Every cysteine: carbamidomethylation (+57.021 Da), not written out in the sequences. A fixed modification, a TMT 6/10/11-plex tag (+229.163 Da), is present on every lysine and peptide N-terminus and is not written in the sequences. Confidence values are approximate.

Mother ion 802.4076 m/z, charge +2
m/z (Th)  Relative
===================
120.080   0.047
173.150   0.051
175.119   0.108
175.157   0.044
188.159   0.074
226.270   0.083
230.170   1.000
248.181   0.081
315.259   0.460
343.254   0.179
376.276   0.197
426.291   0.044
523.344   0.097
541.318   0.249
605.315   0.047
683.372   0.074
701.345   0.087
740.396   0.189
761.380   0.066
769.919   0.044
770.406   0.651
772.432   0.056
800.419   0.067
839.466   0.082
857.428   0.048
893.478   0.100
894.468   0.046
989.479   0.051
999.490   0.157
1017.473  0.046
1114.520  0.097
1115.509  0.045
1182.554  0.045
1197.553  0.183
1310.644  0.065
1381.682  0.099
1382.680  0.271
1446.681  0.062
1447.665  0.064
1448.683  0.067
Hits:
  IM[+15.9949]DCVGCFK - 99%
PTMs: oxidation on M2 | Mass error: +2.0 ppm | Cleavages seen: 8 of 8 | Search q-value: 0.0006 | Observed mass: 1602.801 Da
Matched peaks: 376.276 y1 +K, 523.344 y2 +F, 683.372 y3 +C, 740.396 y4 +G, 839.466 y5 +V, 999.490 y6 +C, 1114.520 y7 +D, 343.254 b1 +I, 605.315 b3 +M[+15.9949]D, 1197.553 y8-CH4SO, 426.291 b2-CH4SO, 541.318 b3-CH4SO, 701.345 b4-CH4SO, 800.419 b5-CH4SO, 1017.473 b7-CH4SO, 315.259 a1, 770.406 prec-CH4SO 2+, 120.080 Imm-F, 230.170 tag ion

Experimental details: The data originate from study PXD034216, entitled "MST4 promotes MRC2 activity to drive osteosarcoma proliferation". The analysed material came from Homo sapiens. Recorded for this sample: strain: SaOS-2; material: osteosarcoma cells; tmt mix: MST4 overexpression and empty vector control, three replicates each. Proteolytic enzyme: trypsin. The fragmentation method was HCD, and the measurements were made on Orbitrap Fusion.